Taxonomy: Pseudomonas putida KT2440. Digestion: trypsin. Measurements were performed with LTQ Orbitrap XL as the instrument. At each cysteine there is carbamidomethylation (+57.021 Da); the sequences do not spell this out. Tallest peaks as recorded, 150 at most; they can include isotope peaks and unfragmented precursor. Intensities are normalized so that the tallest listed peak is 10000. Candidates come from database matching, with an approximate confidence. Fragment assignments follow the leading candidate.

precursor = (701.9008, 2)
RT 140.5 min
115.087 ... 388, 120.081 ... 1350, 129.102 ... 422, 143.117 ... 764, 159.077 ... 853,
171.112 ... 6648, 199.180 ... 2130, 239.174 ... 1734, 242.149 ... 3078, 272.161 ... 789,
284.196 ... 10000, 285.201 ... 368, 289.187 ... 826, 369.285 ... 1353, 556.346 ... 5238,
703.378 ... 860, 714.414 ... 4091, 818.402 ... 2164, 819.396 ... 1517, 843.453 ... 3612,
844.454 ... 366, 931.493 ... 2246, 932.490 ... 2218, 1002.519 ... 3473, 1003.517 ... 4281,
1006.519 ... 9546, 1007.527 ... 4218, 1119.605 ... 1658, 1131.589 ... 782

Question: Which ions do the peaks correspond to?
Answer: [(284.196, "b3+"), (1006.519, "y10+"), (171.112, "b2+"), (556.346, "y6+"), (1007.527, "y10+ 13C"), (714.414, "y8+"), (843.453, "y9+"), (242.149, "internal GLA"), (1119.605, "y11+"), (159.077, "internal GT"), (289.187, "y3+"), (272.161, "y3-NH3+"), (143.117, "a2+"), (129.102, "y1-H2O+"), (285.201, "b3+ 13C"), (844.454, "y9+ 13C")]

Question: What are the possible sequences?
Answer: VALIYEGTPGLAAK - secure